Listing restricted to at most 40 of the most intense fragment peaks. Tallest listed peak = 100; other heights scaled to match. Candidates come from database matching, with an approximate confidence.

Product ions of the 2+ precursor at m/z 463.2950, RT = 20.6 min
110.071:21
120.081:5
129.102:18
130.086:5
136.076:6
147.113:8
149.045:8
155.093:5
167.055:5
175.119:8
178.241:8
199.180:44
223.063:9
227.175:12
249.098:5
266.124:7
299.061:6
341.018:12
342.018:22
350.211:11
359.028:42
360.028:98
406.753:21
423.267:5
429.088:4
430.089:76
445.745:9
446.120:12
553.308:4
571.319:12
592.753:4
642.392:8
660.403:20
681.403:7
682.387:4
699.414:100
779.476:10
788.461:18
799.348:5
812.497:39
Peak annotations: y1 +K = 147.113, y5 = 642.392, y6 +G = 699.414, y6++ = 350.211, y7 +L = 812.497, y7++ = 406.753, b2 +IL = 227.175, b7 = 779.476, y1-H2O = 129.102, y1-NH3 = 130.086, y6-H2O = 681.403, y6-NH3 = 682.387, a2 = 199.180
Peptide candidates:
1. ILGPRLEK, very strong, 98%
PTMs: none
Mass error: -0.2 ppm
Explained intensity: 40%
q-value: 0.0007
Taxon: Homo sapiens
Observed mass: 924.575 Da
Order taken from the database: P4-E7

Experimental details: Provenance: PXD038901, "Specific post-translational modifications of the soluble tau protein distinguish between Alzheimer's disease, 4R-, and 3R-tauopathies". Species of origin: Homo sapiens. Experimental condition: material: post mortem brain cortex. Proteins were digested with trypsin. Run on Orbitrap Fusion Lumos, fragmented with HCD.